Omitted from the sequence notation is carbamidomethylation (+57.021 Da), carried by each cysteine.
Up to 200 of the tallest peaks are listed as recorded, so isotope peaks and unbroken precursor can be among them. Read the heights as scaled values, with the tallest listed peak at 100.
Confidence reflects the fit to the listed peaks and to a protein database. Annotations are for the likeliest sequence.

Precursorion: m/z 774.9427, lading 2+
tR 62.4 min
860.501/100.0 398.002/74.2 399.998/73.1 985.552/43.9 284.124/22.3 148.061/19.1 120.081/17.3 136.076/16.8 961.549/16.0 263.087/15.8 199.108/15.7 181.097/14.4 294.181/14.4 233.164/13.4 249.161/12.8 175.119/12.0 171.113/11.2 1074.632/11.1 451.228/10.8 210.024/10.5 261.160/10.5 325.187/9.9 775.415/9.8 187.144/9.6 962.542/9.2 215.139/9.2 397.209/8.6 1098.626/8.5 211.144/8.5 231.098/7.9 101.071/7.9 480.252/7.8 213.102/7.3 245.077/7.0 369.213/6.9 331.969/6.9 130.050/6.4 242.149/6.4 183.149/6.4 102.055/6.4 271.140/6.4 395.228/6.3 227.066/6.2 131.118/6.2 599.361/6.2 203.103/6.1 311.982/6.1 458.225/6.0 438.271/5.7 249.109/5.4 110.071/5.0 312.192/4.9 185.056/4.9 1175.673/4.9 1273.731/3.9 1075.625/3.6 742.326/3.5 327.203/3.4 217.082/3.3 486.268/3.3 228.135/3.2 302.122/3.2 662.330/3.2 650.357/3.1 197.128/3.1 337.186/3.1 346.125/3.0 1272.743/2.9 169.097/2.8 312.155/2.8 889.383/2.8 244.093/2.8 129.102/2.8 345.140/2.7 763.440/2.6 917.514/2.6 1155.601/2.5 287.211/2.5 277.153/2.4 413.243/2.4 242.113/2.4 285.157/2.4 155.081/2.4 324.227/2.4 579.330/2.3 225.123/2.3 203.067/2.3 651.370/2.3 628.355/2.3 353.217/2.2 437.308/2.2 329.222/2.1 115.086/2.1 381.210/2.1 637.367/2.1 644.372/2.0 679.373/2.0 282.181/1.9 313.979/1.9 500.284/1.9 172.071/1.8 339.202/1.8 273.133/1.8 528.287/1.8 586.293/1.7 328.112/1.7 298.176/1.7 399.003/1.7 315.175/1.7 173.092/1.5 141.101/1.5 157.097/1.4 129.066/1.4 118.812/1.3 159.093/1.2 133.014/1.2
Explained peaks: y1 +R = 175.12, y4 +AYA = 480.25, y5 +V = 579.33, y6 +A = 650.36, y7 +L = 763.44, y8 +P = 860.50, y9 +T = 961.55, y10 +L = 1074.63, y11 +T = 1175.67, y12 +P = 1272.74, b2 +LY = 277.15, y12-NH3^2+ = 628.36, a2 = 249.16, internal AVA = 242.15, internal PLA = 282.18, internal PTL-H2O = 294.18, internal PTL = 312.19, internal PTLT = 413.24, Imm-Y = 136.08
Top candidate: LYPTLTPLAVAYAR
Confidence: secure, 99%
Chemical formula: C74H117N17O19 | Calculated monoisotopic mass: 1547.8712 Da | Mass error: -0.2 ppm | Intensity explained: 25% | Backbone bonds with an ion: 10 of 13 | Taxon: Mus musculus | Termini: one end was not made by the enzyme

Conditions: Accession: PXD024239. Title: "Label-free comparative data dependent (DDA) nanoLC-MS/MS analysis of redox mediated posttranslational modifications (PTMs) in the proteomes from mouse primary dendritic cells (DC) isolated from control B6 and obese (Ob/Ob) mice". The sample originates from Mus musculus. The proteins underwent trypsin digestion. Instrument | Q Exactive HF.